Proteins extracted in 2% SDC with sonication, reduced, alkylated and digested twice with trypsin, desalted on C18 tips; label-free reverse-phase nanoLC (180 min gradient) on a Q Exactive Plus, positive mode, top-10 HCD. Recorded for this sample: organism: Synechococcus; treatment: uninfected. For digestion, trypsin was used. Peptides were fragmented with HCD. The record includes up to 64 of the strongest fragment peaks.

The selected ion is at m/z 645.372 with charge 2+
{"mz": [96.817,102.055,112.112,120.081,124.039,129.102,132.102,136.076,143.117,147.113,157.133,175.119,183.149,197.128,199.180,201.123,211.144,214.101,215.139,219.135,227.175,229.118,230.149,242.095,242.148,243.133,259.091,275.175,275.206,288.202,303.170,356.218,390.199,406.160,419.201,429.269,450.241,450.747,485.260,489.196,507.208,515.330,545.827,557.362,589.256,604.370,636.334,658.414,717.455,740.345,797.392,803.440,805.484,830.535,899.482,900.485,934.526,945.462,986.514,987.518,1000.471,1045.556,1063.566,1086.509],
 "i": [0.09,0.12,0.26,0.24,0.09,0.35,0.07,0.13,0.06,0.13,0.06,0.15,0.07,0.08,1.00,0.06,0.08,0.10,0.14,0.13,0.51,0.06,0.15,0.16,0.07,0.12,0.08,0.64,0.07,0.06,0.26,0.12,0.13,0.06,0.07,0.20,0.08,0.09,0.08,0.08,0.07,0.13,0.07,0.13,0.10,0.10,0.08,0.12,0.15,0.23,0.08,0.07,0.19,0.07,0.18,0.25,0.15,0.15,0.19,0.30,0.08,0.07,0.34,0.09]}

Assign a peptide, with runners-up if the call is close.
IIEEFTKPLSL
Estimated confidence: 0.99

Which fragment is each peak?
102.055	immonium E
120.081	immonium F
132.102	y1
199.180	a2
201.123	y2-H2O
219.135	y2
227.175	b2
356.218	b3
406.160	internal EEF
429.269	y4
485.260	b4
507.208	internal EEFT
557.362	y5
658.414	y6
805.484	y7
934.526	y8
1045.556	y9-H2O
1063.566	y9

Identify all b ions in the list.
b2, b3 and b4.

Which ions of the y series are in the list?
y1, y2, y4, y5, y6, y7, y8 and y9.

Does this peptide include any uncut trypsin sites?
No site was missed.